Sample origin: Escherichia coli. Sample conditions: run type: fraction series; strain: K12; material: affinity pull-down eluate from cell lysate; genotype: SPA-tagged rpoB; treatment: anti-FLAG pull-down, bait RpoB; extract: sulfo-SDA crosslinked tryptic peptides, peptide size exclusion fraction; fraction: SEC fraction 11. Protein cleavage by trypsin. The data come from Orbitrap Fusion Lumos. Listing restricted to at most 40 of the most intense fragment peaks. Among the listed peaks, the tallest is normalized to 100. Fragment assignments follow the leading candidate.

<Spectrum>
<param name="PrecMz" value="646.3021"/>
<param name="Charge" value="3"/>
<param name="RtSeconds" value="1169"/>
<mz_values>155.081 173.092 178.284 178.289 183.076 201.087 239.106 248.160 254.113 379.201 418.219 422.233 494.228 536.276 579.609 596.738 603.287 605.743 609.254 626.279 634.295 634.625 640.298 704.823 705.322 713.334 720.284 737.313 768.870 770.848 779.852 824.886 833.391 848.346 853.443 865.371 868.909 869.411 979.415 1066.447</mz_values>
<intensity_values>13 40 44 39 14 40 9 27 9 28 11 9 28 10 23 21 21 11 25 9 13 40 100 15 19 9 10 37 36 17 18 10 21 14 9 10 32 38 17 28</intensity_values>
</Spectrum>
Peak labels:
mz,ion
248.160,y(2) +TK
379.201,y(3) +M
494.228,y(4) +D
609.254,y(5) +D
737.313,y(6) +Q
865.371,y(7) +Q
979.415,y(8) +N
1066.447,y(9) +S
704.823,y(12)^2 +DKV
768.870,y(13)^2 +K
833.391,y(14)^2 +E
868.909,y(15)^2 +A
579.609,y(15)^3
603.287,y(16)^3 +A
201.087,b(2) +EA
779.852,b(14)^2
239.106,y(4)-NH3^2
720.284,y(6)-NH3
848.346,y(7)-NH3
183.076,b(2)-H2O
254.113,b(3)-H2O
626.279,b(6)-H2O
853.443,b(8)-H2O
713.334,b(13)-H2O^2
770.848,b(14)-H2O^2
173.092,a(2)
640.298,p-H2O^3
705.322,y(12)^2 M+1
869.411,y(15)^2 M+1
Plausible peptides:
#1 EAAEKDKVSNQQDDMTK (near certain, 99%)
Formula: C77H129N23O33S; Calculated mass: 1935.8844 Da; Bonds covered: 13 of 16; Taxon: Escherichia coli; Measured neutral mass: 1935.884 Da; Order not shown by the fragments: D6-V8, T16-K17